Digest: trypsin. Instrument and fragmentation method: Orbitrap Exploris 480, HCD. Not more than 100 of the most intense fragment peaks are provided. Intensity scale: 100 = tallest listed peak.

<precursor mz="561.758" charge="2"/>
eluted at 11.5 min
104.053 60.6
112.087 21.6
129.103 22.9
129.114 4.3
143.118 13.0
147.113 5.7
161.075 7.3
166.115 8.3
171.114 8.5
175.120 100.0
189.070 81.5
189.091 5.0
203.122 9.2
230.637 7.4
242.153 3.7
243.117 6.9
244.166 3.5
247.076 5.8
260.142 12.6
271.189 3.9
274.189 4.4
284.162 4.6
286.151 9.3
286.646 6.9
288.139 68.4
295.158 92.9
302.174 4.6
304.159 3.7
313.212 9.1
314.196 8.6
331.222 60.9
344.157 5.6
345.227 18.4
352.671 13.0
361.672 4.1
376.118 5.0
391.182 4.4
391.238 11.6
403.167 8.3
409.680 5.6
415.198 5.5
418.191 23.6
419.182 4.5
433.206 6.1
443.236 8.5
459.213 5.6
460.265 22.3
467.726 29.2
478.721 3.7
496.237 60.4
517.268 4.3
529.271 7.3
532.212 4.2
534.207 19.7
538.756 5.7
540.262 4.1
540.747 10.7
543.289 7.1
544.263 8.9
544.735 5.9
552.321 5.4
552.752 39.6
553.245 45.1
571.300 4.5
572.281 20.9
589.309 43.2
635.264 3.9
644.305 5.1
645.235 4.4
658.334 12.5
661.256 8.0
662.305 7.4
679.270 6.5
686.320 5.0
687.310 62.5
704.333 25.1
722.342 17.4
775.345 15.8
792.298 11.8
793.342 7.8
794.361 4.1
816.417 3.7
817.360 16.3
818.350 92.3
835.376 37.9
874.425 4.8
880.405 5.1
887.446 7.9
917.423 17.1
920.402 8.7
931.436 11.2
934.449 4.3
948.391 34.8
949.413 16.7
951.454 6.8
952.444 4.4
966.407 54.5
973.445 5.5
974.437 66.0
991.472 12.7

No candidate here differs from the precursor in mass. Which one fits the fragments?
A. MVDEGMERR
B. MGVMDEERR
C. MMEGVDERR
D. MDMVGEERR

Candidate B: MGVMDEERR. Ion types: b and y; matched: 8 for A, 19 for B, 7 for C and 11 for D.

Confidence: near certain, 99%
What each peak is:
- 104.053: immonium M
- 112.087: immonium R-NH3
- 129.114: immonium R
- 161.075: a2+
- 175.120: y1+
- 189.070: b2+
- 247.076: int. MD
- 260.142: a3+
- 286.151: y4-H2O++
- 286.646: y4-NH3++
- 288.139: b3+
- 295.158: y4++
- 313.212: y2-H2O+
- 314.196: y2-NH3+
- 331.222: y2+
- 344.157: y5-NH3++
- 352.671: y5++
- 376.118: int. MDE
- 403.167: int. GVMD
- 409.680: y6-NH3++
- 415.198: int. EER
- 418.191: y6++
- 419.182: b4+
- 443.236: y3-NH3+
- 459.213: y7-NH3++
- 460.265: y3+
- 467.726: y7++
- 496.237: y8++
- 534.207: b5+
- 552.752: parent-H2O++
- 553.245: parent-NH3++
- 571.300: y4-H2O+
- 572.281: y4-NH3+
- 589.309: y4+
- 645.235: b6-H2O+
- 686.320: y5-H2O+
- 687.310: y5-NH3+
- 704.333: y5+
- 792.298: b7+
- 817.360: y6-H2O+
- 818.350: y6-NH3+
- 835.376: y6+
- 917.423: y7-NH3+
- 920.402: a8+
- 934.449: y7+
- 948.391: b8+
- 974.437: y8-NH3+
- 991.472: y8+